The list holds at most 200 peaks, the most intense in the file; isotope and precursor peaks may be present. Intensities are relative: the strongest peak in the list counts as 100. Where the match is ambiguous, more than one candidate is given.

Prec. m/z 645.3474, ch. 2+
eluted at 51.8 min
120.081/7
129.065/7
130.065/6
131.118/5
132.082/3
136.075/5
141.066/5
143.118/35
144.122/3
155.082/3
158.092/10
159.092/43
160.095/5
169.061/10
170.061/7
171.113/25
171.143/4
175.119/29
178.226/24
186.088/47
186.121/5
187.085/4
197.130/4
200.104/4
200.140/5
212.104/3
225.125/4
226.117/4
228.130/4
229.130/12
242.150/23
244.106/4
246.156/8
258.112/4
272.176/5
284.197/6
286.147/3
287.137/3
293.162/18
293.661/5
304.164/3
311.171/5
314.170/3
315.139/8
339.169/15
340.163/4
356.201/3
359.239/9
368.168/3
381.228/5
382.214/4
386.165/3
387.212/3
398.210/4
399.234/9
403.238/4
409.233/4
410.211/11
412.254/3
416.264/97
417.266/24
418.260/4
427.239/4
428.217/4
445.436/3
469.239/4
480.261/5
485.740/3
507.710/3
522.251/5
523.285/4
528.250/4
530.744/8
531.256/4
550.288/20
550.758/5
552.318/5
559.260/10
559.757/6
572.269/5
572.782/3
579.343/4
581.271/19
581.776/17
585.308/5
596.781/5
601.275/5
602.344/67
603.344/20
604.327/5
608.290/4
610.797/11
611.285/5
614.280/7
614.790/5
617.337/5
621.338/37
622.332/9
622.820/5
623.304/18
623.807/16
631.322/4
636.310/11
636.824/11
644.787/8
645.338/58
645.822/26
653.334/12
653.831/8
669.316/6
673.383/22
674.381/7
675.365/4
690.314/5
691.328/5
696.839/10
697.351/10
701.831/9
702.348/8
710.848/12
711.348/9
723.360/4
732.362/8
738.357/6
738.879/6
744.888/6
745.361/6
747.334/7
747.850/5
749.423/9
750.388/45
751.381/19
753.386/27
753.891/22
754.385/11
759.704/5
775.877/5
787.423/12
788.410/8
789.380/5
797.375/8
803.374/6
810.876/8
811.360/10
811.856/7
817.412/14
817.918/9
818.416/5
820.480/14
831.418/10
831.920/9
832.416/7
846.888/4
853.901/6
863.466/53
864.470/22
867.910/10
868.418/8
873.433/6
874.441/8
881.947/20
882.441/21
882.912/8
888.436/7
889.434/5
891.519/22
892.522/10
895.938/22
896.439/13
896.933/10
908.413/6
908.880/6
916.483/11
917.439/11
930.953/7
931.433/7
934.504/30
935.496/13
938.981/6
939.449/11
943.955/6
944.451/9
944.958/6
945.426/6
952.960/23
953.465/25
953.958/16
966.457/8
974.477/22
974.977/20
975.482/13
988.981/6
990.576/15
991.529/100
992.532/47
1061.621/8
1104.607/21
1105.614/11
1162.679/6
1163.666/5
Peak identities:
991.529,y9
863.466,y7
992.532,y9+i
186.088,b2
750.388,y6
621.338,y5
934.504,y8
175.119,y1
242.150,internal-LGA
864.470,y7+i
1104.607,y10
339.169,b4-NH3
916.483,y8-H2O
410.211,b5-NH3
636.824,parent-NH3^2
1105.614,y10+i
169.061,b2-NH3
158.092,a2
399.234,a5
732.362,y6-H2O
120.081,imm F
523.285,b6-NH3
723.360,b8-NH3
427.239,b5
403.238,y3
356.201,b4
286.147,y2-H2O
287.137,y2-NH3
304.164,y2
314.170,internal-ALE
Peptide: ANLGALEAFVER
ID confidence: 99%
Molecular formula: C57H92N16O18 | Theoretical neutral mass: 1288.6776 Da | Precursor error: +2.1 ppm | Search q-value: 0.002 | Source protein: Uncharacterized protein (I4F81_001410, A0ACC3BLI4) | Position in protein: 346-357 | Observed mass: 1288.680 Da | Residues whose order the peaks leave open: A1-N2, A8-F9

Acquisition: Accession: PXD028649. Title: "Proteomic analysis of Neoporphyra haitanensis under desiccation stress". Sample source (organism): Pyropia haitanensis. Sample conditions: material: thalli; treatment: hydrated (control). Digestion was done with trypsin. Acquisition details: instrument Orbitrap Fusion Lumos, fragmentation HCD.